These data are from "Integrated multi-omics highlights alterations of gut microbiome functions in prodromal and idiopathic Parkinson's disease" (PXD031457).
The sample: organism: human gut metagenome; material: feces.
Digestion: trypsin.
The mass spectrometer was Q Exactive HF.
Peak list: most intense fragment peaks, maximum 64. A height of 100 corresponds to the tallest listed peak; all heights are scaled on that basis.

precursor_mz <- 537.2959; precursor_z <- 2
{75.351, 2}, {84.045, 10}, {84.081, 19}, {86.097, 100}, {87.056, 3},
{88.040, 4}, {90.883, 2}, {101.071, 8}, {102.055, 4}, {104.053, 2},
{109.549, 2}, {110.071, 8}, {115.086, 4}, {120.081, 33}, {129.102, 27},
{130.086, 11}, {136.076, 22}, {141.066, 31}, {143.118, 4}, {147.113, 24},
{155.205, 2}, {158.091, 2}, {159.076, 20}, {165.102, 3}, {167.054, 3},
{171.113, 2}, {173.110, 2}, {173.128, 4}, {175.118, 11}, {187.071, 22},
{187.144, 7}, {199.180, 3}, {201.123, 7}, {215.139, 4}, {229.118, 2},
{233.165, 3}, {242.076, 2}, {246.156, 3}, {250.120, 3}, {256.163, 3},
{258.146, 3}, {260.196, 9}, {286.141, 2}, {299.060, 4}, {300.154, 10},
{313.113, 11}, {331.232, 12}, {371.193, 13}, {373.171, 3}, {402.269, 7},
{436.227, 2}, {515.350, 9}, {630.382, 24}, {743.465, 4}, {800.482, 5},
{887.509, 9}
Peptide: ADSGIDLAALK
Confidence: 0.99
Precursor error: +0.8 ppm
Matched intensity: 66%
Order not fixed by the main ion series: A1-D2
Peaks accounted for:
{75.351, 2} "?", {84.045, 10} "?", {84.081, 19} "imm. K-NH3", {86.097, 100} "imm. L/I", {87.056, 3} "?",
{88.040, 4} "imm. D", {90.883, 2} "?", {101.071, 8} "?", {102.055, 4} "?", {104.053, 2} "?",
{109.549, 2} "?", {110.071, 8} "?", {115.086, 4} "?", {120.081, 33} "?", {129.102, 27} "y1-H2O",
{130.086, 11} "y1-NH3", {136.076, 22} "?", {141.066, 31} "?", {143.118, 4} "internal-GI-CO", {147.113, 24} "y1",
{155.205, 2} "?", {158.091, 2} "?", {159.076, 20} "a2", {165.102, 3} "?", {167.054, 3} "?",
{171.113, 2} "internal-GI", {173.110, 2} "?", {173.128, 4} "?", {175.118, 11} "?", {187.071, 22} "b2",
{187.144, 7} "?", {199.180, 3} "?", {201.123, 7} "internal-ID-CO", {215.139, 4} "?", {229.118, 2} "internal-ID",
{233.165, 3} "?", {242.076, 2} "?", {246.156, 3} "?", {250.120, 3} "?", {256.163, 3} "internal-LAA",
{258.146, 3} "internal-SGI", {260.196, 9} "y2", {286.141, 2} "internal-GID", {299.060, 4} "?", {300.154, 10} "internal-DLA",
{313.113, 11} "b4-H2O", {331.232, 12} "y3", {371.193, 13} "internal-DLAA", {373.171, 3} "internal-DSGI", {402.269, 7} "y4",
{436.227, 2} "?", {515.350, 9} "y5", {630.382, 24} "y6", {743.465, 4} "y7", {800.482, 5} "y8",
{887.509, 9} "y9"